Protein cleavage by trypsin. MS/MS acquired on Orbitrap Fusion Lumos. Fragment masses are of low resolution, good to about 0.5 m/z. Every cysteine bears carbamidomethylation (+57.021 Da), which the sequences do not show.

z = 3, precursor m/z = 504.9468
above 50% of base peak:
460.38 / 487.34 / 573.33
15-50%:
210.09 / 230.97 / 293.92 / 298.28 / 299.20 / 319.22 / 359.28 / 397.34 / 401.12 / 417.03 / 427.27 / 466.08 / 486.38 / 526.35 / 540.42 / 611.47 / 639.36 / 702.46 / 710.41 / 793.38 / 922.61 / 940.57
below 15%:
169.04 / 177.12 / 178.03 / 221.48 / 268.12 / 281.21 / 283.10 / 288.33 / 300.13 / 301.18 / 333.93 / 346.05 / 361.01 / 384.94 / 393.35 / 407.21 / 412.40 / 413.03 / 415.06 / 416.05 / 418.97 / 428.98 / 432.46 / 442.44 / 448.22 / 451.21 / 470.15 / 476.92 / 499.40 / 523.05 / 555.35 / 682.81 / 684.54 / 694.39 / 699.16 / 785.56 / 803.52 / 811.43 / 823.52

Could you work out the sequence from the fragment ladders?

Given a precursor m/z of 504.9468 and a charge of 3+, the neutral mass equals 1511.819 Da.

y ladder from the C-terminus, baseline water + proton = 19.018:
y2 288.33: +269.31 = a mass that would fit L/I + R
y3 359.28: +70.95 = A
y4 460.38: +101.10 = T
y5 573.33: +112.95 = L/I
y6 702.46: +129.13 = E
y7 803.52: +101.06 = T
From the last y ion to the whole peptide (MH+): 709.31 = a gap (residues unknown)

Here is the b series, read from the N-terminus and starting from a proton (1.007):
b 268.12: +267.11 = a gap (residues unknown)
b 397.34: +129.22 = E
b 526.35: +129.01 = E
b 639.36: +113.01 = L/I
b 710.41: +71.05 = A
b 811.43: +101.02 = T
b 940.57: +129.14 = E

Reading, N- to C-terminus: [267.11]EELATELTA[269.31] (unresolved stretches are given as masses). Leu and Ile weigh the same, so both are written L.

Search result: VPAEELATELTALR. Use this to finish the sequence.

VPA weighs 267.158, for the gap of 267.11.
LR weighs 269.185, for the gap of 269.31.
The peptide's calculated mass is 1511.820 Da.

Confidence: 99%
Explained peaks: 268.12: b3 | 288.33: y2 | 359.28: y3 | 397.34: b4 | 460.38: y4 | 526.35: b5 | 573.33: y5 | 639.36: b6 | 684.54: y6-H2O | 702.46: y6 | 710.41: b7 | 785.56: y7-H2O | 803.52: y7 | 811.43: b8 | 940.57: b9